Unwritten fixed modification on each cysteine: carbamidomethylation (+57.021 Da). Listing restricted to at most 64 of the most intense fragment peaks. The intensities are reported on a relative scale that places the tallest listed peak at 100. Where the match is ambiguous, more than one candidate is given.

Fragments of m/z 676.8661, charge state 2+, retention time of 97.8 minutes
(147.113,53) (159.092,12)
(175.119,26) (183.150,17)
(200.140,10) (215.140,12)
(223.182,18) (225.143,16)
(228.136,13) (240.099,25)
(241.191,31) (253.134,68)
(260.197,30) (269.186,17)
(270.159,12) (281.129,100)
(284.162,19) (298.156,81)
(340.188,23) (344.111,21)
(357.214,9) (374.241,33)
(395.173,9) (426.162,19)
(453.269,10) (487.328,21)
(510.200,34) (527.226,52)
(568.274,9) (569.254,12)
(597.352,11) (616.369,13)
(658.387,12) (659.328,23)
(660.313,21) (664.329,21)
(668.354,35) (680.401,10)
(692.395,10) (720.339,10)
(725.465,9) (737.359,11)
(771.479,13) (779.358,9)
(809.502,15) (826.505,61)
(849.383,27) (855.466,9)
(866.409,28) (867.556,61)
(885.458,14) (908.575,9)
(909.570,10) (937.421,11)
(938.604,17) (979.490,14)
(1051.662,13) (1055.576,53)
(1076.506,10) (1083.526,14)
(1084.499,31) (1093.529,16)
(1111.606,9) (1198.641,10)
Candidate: no reliable match

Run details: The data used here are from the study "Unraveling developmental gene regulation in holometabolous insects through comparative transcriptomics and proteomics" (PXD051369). The sample comes from Bombyx mori. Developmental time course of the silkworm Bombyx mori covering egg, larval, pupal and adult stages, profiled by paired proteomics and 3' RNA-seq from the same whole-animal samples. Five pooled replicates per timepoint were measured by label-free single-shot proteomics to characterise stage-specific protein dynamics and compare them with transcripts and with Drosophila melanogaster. Conditions of this sample: material: whole animal; time: pupa, day 3 post-pupation; stage: pupa. The digest was prepared with trypsin. The mass spectrometer used was Orbitrap Exploris 480, with HCD as the fragmentation method.